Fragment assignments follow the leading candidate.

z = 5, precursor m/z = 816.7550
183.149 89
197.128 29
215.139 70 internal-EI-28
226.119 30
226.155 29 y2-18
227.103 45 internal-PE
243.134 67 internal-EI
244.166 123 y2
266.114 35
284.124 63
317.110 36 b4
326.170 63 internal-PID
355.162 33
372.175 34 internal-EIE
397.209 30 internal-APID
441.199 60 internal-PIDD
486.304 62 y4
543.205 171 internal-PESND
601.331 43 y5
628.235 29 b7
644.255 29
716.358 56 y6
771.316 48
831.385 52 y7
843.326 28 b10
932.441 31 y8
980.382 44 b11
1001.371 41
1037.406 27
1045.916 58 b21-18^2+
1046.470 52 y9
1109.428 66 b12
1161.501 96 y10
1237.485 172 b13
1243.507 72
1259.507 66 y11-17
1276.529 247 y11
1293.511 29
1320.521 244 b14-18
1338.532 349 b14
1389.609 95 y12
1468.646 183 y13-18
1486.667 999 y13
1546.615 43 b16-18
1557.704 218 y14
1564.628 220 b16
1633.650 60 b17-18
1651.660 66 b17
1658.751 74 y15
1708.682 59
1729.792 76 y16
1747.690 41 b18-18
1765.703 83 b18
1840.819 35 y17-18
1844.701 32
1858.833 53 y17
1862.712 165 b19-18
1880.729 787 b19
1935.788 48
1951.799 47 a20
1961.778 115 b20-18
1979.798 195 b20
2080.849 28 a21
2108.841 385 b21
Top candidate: GN[+0.9840]GSSSHGSAHEQTPESNDVEIEATAPIDDNTDDDNKPK
Confidence in the match: 95%
Calculated mass: 4078.7384 Da
Explained intensity: 91%
Cleavages seen: 28 of 38
Residues the ladder does not order: G1-S4, S5-H7, G8-A10, P15-E16, N36-K37, P38-K39

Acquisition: The biological source of the sample is Saccharomyces cerevisiae. Conditions of this sample: material: affinity pull-down eluate. The protease used was trypsin. Instrument used: Orbitrap Fusion Lumos. Fragments with a clear isotope pattern were recalculated as singly charged ions.